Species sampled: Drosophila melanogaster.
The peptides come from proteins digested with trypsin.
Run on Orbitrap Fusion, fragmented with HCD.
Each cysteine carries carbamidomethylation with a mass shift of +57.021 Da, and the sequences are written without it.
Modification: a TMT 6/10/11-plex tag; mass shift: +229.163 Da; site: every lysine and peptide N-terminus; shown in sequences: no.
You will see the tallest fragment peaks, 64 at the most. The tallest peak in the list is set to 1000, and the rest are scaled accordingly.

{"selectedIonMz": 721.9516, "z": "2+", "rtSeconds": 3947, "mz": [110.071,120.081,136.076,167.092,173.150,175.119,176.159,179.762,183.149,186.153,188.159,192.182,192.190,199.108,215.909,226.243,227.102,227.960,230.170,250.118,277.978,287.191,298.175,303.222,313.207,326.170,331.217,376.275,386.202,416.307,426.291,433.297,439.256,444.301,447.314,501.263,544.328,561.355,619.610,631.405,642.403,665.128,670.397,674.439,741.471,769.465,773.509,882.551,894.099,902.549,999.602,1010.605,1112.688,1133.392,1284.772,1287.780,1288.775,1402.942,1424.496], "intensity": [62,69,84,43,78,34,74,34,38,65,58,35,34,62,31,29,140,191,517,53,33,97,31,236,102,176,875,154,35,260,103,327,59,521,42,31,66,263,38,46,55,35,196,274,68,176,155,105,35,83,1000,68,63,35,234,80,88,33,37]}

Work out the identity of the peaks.
internal-PE-CO 199.108, internal-PE 227.102, intact tag 230.170, a1 303.222, internal-PEV 326.170, b1 331.217, y1 376.275, a2 416.307, b2-H2O 426.291, y2 433.297, internal-IPEV 439.256, b2 444.301, y3-NH3 544.328, y3 561.355, a4 642.403, b4 670.397, y4 674.439, a5 741.471, b5 769.465, y5 773.509, b6 882.551, y6 902.549, y7 999.602, b7 1010.605, y8 1112.688

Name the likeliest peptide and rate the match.
TIPEVLQGK, confident

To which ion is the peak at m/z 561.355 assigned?
Assignment for m/z 561.355: y3, i.e. the last 3 residues (QGK), charge 1+.

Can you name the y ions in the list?
y1, y2, y3, y4, y5, y6, y7 and y8.

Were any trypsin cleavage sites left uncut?
No missed cleavages.

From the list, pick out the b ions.
b1, b2, b4, b5, b6 and b7.